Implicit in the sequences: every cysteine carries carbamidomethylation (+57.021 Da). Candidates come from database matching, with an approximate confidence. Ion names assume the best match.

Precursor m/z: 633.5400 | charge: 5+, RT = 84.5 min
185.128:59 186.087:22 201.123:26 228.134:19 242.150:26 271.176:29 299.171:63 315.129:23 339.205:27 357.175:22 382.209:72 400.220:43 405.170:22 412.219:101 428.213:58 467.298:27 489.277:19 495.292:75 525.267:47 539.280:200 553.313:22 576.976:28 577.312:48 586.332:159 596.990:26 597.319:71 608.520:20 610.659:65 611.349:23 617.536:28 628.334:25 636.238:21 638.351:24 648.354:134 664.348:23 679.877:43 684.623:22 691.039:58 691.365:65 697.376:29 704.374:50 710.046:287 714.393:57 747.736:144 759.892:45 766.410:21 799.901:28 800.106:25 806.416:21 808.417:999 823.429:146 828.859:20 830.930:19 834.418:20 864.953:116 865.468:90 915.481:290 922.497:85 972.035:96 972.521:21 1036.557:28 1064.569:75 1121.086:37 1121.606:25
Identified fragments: 185.128 = b2, 186.087 = int QG, 228.134 = int LGG, 242.150 = b3, 299.171 = int LQG, 315.129 = int AGDA, 339.205 = int PLQ, 357.175 = b4, 400.220 = a5, 428.213 = b5, 495.292 = int PLQGV, 525.267 = b6, 539.280 = y13^3+, 553.313 = y5, 576.976 = y14^3+, 577.312 = y14^3+ 13C, 610.659 = y15^3+, 611.349 = y10^2+, 638.351 = b7, 648.354 = y16^3+, 679.877 = y11^2+, 691.039 = y18^3+, 710.046 = y19^3+, 747.736 = y20^3+, 759.892 = y12^2+, 766.410 = b8, 799.901 = y13-17^2+, 808.417 = y13^2+, 823.429 = b9, 864.953 = y14^2+, 915.481 = y15^2+, 922.497 = b10, 972.035 = y16^2+, 1064.569 = y19^2+
Peptide candidates:
1) IAGDAPLQGVLGGALTIPCHVHYLRPPPSR as its M+1 isotope, probability 90%
PTMs: only the fixed ones
Elemental formula: C142H228N42O38S
Calculated mass: 3161.6920 Da
Intensity explained: 74%
Organism: Homo sapiens
Observed mass: 3162.664 Da (M+1 peak)
Order not shown by the fragments: I1-A2, G13-A14, V21-R25, P26-R30

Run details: Origin (species): Homo sapiens. Experimental condition: material: cerebrospinal fluid microvesicles. The protease used was trypsin. Fragmented by HCD.